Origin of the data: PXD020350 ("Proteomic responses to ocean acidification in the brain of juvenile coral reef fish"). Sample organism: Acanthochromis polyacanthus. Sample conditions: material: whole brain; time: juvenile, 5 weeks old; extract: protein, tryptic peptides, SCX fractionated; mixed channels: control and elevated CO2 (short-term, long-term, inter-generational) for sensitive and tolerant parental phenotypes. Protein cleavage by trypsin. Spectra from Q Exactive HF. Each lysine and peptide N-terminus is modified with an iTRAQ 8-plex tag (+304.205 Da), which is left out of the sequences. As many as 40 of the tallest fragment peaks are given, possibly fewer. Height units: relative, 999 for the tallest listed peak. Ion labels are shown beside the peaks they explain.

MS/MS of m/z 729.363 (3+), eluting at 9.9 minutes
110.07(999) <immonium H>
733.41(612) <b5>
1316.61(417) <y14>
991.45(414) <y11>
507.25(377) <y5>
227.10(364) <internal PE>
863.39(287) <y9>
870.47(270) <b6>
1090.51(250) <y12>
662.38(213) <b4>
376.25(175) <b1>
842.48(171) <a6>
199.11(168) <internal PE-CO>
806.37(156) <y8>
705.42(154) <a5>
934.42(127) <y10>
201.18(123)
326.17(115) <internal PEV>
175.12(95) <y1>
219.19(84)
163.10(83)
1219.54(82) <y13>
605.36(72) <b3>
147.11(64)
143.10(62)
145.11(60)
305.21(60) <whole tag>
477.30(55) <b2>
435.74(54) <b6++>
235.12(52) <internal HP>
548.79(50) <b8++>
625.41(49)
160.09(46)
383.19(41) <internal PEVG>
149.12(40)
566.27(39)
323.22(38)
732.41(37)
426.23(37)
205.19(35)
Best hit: ATQGAHPEVGAGPSDSSASR
Assignment confidence: 99%
PTMs: only the fixed ones
Monoisotopic mass: 2185.0666 Da
Intensity explained: 88%
Backbone bonds with an ion: 14 of 19
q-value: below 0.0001
Measured neutral mass: 2185.067 Da
Order not fixed by the main ion series: P13-D15, S16-S19